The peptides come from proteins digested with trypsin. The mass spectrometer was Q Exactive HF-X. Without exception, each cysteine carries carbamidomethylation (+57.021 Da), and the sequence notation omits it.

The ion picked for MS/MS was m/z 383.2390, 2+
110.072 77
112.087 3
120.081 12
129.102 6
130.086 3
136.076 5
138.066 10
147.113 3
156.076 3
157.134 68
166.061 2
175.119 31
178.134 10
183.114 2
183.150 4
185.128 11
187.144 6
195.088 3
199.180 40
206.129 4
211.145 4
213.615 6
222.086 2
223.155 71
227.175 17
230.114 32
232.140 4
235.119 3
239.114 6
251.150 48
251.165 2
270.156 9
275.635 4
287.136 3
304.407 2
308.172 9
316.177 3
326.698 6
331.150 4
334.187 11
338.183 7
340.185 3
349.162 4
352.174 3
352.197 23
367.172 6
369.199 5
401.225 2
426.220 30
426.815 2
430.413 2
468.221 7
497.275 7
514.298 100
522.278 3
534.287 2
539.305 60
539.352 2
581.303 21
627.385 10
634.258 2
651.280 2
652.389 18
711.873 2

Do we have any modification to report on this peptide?
No, there is none to report.

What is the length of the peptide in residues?
Residues: 7.

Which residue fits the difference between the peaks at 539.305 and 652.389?
The spacing of 113.084 matches leucine or isoleucine (L/I), whose residue mass is 113.084.

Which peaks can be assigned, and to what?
{"175.119": "y1", "232.140": "y2", "369.199": "y3", "426.220": "y4", "213.615": "y4(2+)", "539.305": "y5", "270.156": "y5(2+)", "652.389": "y6", "326.698": "y6(2+)", "227.175": "b2", "352.174": "y3-NH3", "522.278": "y5-NH3", "199.180": "a2", "308.172": "internal LGH", "110.072": "H immonium", "112.087": "R-NH3 immonium"}

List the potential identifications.
ILLGHGR
Reliability: 0.99

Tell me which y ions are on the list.
y1, y2, y3, y4, y5 and y6.